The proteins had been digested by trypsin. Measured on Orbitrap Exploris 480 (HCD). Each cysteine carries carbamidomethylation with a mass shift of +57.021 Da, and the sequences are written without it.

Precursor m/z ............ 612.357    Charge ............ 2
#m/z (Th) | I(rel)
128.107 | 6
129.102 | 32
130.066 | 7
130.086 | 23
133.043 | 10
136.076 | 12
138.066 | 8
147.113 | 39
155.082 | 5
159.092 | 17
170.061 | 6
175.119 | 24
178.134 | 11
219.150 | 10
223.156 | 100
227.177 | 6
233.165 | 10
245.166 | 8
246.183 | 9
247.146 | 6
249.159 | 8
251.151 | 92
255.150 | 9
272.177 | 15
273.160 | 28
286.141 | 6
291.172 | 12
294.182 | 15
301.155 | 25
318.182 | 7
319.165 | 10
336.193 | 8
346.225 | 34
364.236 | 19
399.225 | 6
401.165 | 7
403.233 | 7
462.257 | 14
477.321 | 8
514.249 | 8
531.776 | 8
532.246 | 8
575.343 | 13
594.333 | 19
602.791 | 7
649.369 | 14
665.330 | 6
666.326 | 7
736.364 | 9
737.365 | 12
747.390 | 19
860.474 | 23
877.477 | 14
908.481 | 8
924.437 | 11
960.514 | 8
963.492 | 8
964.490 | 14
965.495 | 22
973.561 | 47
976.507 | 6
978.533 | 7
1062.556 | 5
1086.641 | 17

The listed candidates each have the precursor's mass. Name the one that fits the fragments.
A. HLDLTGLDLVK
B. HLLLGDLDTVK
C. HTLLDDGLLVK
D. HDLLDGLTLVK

HLLLGDLDTVK, candidate B. b and y ions with a match: 7 for A, 14 for B, 4 for C and 4 for D.

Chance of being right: 99%
Fragment matches: 223.156 a(2) | 251.151 b(2) | 973.561 y(9) | 147.113 y(1) | 346.225 b(3)-H2O | 129.102 y(1)-H2O | 860.474 y(8) | 130.086 y(1)-NH3 | 747.390 y(7) | 364.236 b(3) | 1086.641 y(10) | 462.257 y(4) | 649.369 b(6) | 877.477 b(8) | 575.343 y(5) | 246.183 y(2) | 960.514 b(9)-H2O | 477.321 b(4) | 978.533 b(9) | 401.165 GDLD internal | 286.141 LGD internal | 399.225 LLGD internal | 227.177 LL internal
Likely interfering peptide: CPGGLAFDIDR [z=2] - 175.119 y(1) | 403.233 y(3) | 665.330 y(5) | 736.364 y(6) | 963.492 y(9)